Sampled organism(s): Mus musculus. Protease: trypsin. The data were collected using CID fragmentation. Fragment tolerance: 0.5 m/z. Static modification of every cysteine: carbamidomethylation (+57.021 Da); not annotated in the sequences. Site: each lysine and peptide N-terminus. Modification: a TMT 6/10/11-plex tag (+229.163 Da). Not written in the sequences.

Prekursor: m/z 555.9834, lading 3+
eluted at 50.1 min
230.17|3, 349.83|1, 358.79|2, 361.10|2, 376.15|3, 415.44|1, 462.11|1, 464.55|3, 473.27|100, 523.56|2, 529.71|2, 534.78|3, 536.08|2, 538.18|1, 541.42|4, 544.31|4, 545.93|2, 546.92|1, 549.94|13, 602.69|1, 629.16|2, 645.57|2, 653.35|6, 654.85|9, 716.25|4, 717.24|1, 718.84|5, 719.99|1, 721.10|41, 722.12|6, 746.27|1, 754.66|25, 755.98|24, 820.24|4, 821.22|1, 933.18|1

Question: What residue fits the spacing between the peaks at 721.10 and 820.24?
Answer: Observed 99.14, residue mass 99.07, matched to valine (V).

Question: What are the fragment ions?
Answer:
y1 +K: 376.15
y6^2+: 473.27
y10^2+: 653.35
b5: 721.10
b6 +V: 820.24
y4-NH3: 716.25
p-H2O^3+: 549.94
y4-NH3 isotope: 717.24
b5 isotope: 722.12
b6 isotope: 821.22

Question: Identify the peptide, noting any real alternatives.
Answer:
* MTSGDVLSNRK, probability 0.99